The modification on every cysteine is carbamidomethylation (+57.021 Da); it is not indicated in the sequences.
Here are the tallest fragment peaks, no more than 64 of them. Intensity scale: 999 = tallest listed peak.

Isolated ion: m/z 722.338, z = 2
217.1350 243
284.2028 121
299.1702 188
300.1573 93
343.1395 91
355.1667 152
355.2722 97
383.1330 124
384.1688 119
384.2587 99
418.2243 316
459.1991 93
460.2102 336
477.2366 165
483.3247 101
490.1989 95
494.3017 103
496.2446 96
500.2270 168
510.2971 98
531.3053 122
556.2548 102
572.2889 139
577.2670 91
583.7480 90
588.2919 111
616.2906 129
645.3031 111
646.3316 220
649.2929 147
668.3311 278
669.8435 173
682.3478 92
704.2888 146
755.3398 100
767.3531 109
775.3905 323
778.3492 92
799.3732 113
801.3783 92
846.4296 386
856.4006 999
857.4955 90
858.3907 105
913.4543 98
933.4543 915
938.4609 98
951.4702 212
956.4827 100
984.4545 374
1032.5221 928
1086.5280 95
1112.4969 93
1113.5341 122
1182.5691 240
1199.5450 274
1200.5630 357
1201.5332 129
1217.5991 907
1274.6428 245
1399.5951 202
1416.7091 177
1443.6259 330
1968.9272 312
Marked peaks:
a2 217.1350
b4 460.2102
y4 496.2446
b6 645.3031
y6 668.3311
y7 799.3732
y8 856.4006
y9 984.4545
y10 1112.4969
y11 1199.5450
Putative IDs:
1. (+26)-FASQQGMTAYGTR	strong
Monoisotopic mass: 1442.6612 Da
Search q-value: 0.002
Source protein: Calponin-1 (Cnn1, Q08091)
Residues: 173-185
Taxon: Mus musculus

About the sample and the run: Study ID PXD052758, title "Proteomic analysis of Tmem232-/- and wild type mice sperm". Sample: Mus musculus. The digestion used trypsin. Instrument | timsTOF Pro. Where isotope peaks gave a fragment's charge, it was converted to its singly charged m/z.